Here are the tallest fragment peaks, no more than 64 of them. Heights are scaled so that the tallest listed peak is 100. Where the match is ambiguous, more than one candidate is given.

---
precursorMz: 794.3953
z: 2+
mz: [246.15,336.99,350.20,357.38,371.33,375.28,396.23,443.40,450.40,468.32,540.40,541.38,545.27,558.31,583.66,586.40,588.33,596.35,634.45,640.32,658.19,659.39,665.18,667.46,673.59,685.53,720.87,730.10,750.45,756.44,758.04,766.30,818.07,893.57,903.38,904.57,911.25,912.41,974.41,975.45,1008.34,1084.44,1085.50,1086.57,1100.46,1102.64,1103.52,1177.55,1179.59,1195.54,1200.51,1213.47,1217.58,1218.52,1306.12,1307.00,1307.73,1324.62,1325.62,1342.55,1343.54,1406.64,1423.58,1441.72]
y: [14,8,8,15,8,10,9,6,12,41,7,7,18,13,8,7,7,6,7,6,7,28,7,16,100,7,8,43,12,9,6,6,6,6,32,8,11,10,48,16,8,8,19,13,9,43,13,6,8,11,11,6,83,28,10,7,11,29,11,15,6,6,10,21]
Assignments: y2 +VK at 246.15, y3 +Q[+0.9840] at 375.28, y5 +GI at 545.27, y6 +N at 659.39, y8 +DE at 903.38, y9 +A at 974.41, y10 +Q at 1102.64, y11 +D at 1217.58, y12(2+) +K at 673.59, y13(2+) +I at 730.10, b3 +EIK at 371.33, b10 at 1100.46, b11 +I at 1213.47, b12 +Q[+0.9840] at 1342.55, y10-H2O at 1084.44, y10-NH3 at 1085.50, y11-NH3 at 1200.51, y13-H2O(2+) at 720.87, b4-H2O at 468.32, b5-H2O at 596.35, b6-H2O at 667.46, b11-H2O at 1195.54, b12-H2O at 1324.62, b13-H2O at 1423.58, a5 at 586.40, b13 or y13-NH3 at 1441.72, y8 13C at 904.57, y9 13C at 975.45, y10-NH3 13C at 1086.57, y10 13C at 1103.52, y11 13C at 1218.52, b12-H2O 13C at 1325.62, b12 13C at 1343.54
Peptide call: EIKDQADENGIQ[+0.9840]VK (prob. 0.99)
Chemical formula: C66H110N18O27
Calculated monoisotopic mass: 1586.7788 Da
Error: -1.7 ppm
Protein match: Ribosomal silencing factor RsfS (rsfS, P54457)
Protein positions: 54-67
Residues whose order the peaks leave open: D7-E8, V13-K14

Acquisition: Derived from Bacillus subtilis subsp. subtilis str. 168. Sample conditions: strain: 168; material: cells; medium: LB; extract: anti-FLAG affinity pull-down, in-gel tryptic digest. Digestion was done with trypsin. Data were collected on Q Exactive Plus. Fragment m/z values are accurate only to about 0.5.